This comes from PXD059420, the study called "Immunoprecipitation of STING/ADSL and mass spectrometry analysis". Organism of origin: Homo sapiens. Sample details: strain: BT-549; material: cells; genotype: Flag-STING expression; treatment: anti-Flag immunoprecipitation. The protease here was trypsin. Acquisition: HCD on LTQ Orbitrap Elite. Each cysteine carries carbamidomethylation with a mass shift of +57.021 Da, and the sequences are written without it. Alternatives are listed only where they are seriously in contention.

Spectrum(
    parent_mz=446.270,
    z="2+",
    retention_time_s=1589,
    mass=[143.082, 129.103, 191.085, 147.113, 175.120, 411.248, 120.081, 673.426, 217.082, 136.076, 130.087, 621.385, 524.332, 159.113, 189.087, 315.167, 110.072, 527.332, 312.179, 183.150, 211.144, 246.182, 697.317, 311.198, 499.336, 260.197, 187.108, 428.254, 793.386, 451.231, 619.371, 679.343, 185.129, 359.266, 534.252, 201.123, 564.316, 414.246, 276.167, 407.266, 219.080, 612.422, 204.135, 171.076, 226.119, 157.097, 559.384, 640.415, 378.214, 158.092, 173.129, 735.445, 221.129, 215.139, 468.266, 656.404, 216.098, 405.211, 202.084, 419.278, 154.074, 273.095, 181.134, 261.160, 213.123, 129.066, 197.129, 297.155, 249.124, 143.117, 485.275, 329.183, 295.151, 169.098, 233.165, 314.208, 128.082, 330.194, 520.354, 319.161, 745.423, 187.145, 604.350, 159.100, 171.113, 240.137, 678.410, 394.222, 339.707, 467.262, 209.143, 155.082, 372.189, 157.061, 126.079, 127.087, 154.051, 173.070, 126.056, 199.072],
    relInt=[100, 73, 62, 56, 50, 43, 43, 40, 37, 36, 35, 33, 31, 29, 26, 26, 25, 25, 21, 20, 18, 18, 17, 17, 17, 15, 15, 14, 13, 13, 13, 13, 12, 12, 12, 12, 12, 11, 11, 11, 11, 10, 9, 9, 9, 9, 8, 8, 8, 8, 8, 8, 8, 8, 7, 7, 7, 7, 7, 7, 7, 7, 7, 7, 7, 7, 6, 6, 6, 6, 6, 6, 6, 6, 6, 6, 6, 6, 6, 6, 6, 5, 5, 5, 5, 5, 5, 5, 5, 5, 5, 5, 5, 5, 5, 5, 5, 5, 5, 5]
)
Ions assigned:
y1 +K	147.113
y2 +I	260.197
y3 +F	407.266
y4 +L	520.354
b2 +SN	202.084
b3 +L	315.167
b4 +G	372.189
b5 +L	485.275
b7 +FI	745.423
y1-H2O	129.103
y1-NH3	130.087
y6-NH3	673.426
b3-H2O	297.155
b5-H2O	467.262
F immonium	120.081
Peptide: SNLGLFIK - probable, 95%
PTMs: none
Calculated mass: 890.5226 Da
Matched intensity: 23%
Cleavages seen: 6 of 7
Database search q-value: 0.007
From protein: Short transient receptor potential channel 5 (TRPC5, Q9UL62)
Taxon: Homo sapiens
Neutral mass: 890.525 Da